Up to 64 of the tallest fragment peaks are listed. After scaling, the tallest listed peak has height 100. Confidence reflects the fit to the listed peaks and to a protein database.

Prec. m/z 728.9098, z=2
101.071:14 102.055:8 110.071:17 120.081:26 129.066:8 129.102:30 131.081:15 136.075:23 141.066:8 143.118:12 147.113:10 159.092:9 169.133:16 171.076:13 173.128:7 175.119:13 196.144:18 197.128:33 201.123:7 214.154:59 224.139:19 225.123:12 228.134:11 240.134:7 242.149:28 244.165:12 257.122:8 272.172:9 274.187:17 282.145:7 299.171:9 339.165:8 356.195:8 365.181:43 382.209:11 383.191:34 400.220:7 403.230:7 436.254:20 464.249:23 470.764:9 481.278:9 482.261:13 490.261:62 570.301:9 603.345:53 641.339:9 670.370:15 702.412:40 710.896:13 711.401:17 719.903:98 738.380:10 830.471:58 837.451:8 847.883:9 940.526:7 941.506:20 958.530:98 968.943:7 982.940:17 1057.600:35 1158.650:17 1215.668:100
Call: QLGTVQQVISERV (prob. 0.99)
Modified residues: none
Formula: C62H109N19O21
Calculated mass: 1455.8045 Da
Precursor mass error: +0.3 ppm
Intensity explained: 67%
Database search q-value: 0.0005
From protein: Collagen alpha-3(VI) chain (COL6A3, P12111)
Position in protein: 1193-1205
Taxon: Homo sapiens
Precursor neutral mass: 1455.805 Da
Peptide ends: one end was not made by the enzyme
Annotated peaks: 101.07 [a1]; 102.06 [E immonium]; 173.13 [int(TV-CO)]; 201.12 [int(TV)]; 214.15 [a2]; 224.14 [b2-H2O]; 225.12 [b2-NH3]; 228.13 [int(VQ)]; 242.15 [b2]; 257.12 [int(QQ)]; 274.19 [y2]; 282.15 [b3-NH3]; 299.17 [b3]; 356.20 [int(VQQ)]; 382.21 [b4-H2O]; 383.19 [b4-NH3]; 400.22 [b4]; 403.23 [y3]; 470.76 [y8-H2O++]; 481.28 [b5-H2O]; 482.26 [b5-NH3]; 490.26 [y4]; 603.35 [y5]; 670.37 [b12++]; 702.41 [y6]; 719.90 [prec-H2O++]; 738.38 [b7-NH3]; 830.47 [y7]; 837.45 [b8-NH3]; 940.53 [y8-H2O]; 941.51 [y8-NH3]; 958.53 [y8]; 1057.60 [y9]; 1158.65 [y10]; 1215.67 [y11]

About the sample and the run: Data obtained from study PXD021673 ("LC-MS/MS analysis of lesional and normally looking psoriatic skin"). The sample is from Homo sapiens. Sample details: material: healthy skin; clinical group: healthy volunteer. Protease: trypsin. How were the spectra acquired? On Q Exactive, using HCD.